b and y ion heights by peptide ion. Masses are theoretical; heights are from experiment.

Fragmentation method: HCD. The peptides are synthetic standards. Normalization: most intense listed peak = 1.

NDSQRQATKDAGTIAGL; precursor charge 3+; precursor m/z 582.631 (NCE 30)
(132.102,0.72) y1+; (189.123,1.00) y2+;
(230.077,0.11) b2+; (260.160,0.26) y3+;
(509.282,0.02) y11++; (572.771,0.09) b10++;
(601.269,0.11) b5+; (608.289,0.07) b11++;
(687.324,0.34) b13++; (715.392,0.04) y14++;
(729.327,0.09) b6+; (743.866,0.19) b14++;
(758.908,0.04) y15++; (779.384,0.10) b15++;
(800.365,0.19) b7+; (807.895,0.11) b16++;
(901.412,0.23) b8+; (1029.507,0.04) b9+;
(1144.534,0.08) b10+

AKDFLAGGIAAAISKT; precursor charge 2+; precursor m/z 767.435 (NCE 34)
(120.066,0.02) y1+; (200.139,0.81) b2+;
(248.160,0.64) y2+; (315.166,1.00) b3+;
(335.193,0.81) y3+; (437.245,0.04) b9++;
(448.277,0.33) y4+; (462.235,0.41) b4+;
(472.764,0.07) b10++; (508.282,0.05) b11++;
(519.314,0.37) y5+; (543.801,0.01) b12++;
(575.319,0.34) b5+; (590.351,0.25) y6+;
(600.343,0.02) b13++; (646.356,0.33) b6+;
(661.388,0.24) y7+; (703.377,0.07) b7+;
(731.917,0.04) y15++; (760.399,0.14) b8+;
(774.472,0.03) y8+; (831.493,0.13) y9+;
(873.483,0.18) b9+; (888.515,0.43) y10+;
(944.520,0.16) b10+; (959.552,0.58) y11+;
(1015.557,0.22) b11+; (1072.636,0.20) y12+;
(1086.594,0.34) b12+; (1199.678,0.12) b13+;
(1219.704,0.11) y13+; (1286.710,0.05) b14+;
(1334.731,0.19) y14+

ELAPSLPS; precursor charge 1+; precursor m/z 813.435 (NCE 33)
(203.103,1.00) y2+; (243.134,0.25) b2+;
(314.171,0.19) b3+; (316.187,0.25) y3+;
(498.256,0.18) b5+; (500.271,0.48) y5+;
(571.309,0.06) y6+; (611.340,0.15) b6+

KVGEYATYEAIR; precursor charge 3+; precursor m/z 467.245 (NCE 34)
(175.119,0.37) y1+; (228.171,0.03) b2+;
(285.192,0.01) b3+; (288.203,0.15) y2+;
(326.177,0.07) y5++; (359.240,0.71) y3+;
(375.195,0.02) b7++; (414.235,0.16) b4+;
(488.283,1.00) y4+; (577.298,0.27) b5+;
(648.335,0.22) b6+; (651.346,0.58) y5+;
(749.383,0.12) b7+; (752.394,0.24) y6+;
(823.431,0.02) y7+; (912.446,0.02) b8+

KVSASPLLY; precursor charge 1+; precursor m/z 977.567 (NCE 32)
(182.081,0.07) y1+; (228.171,0.23) b2+;
(295.165,0.51) y2+; (315.203,0.29) b3+;
(386.240,0.28) b4+; (473.272,0.87) b5+;
(505.302,0.80) y4+; (570.325,0.11) b6+;
(592.334,0.25) y5+; (683.409,0.59) b7+;
(796.493,1.00) b8+

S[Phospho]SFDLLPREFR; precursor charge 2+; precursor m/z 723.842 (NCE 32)
(175.119,0.31) y1+; (322.187,0.75) y2+;
(352.696,0.11) y5++; (409.238,0.14) y6++;
(465.780,1.00) y7++; (523.293,0.12) y8++;
(596.827,0.12) y9++; (640.343,0.58) y10++;
(704.384,0.24) y5+

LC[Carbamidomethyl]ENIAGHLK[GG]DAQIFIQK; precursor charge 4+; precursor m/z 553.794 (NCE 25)
(147.113,0.13) y1+; (268.166,0.07) y4++;
(274.122,0.37) b2+; (275.171,0.14) y2+;
(324.708,0.08) y5++; (388.255,0.22) y3+;
(388.737,0.04) y6++; (403.165,0.04) b3+;
(424.255,0.06) y7++; (448.208,0.06) b8++;
(455.891,0.04) b11+++; (479.570,0.11) b12+++;
(517.208,0.18) b4+; (522.256,0.19) b13+++;
(528.295,0.06) y13+++; (535.324,1.00) y4+;
(559.951,0.17) b14+++; (602.838,0.05) y9++;
(608.974,0.06) b15+++; (625.819,0.06) b10++;
(630.292,0.11) b5+; (647.018,0.24) y16+++;
(648.408,0.69) y5+; (659.380,0.06) y10++;
(683.333,0.13) b11++; (689.354,0.08) b17+++;
(700.362,0.86) y17+++; (718.851,0.08) b12++;
(756.420,0.31) y12++; (776.466,0.11) y6+;
(782.880,0.35) b13++; (791.939,0.47) y13++;
(839.422,0.09) b14++; (847.504,0.06) y7+;
(848.481,0.14) y14++; (895.409,0.05) b8+;
(905.502,0.17) y15++; (912.957,0.07) b15++;
(962.531,0.06) y8+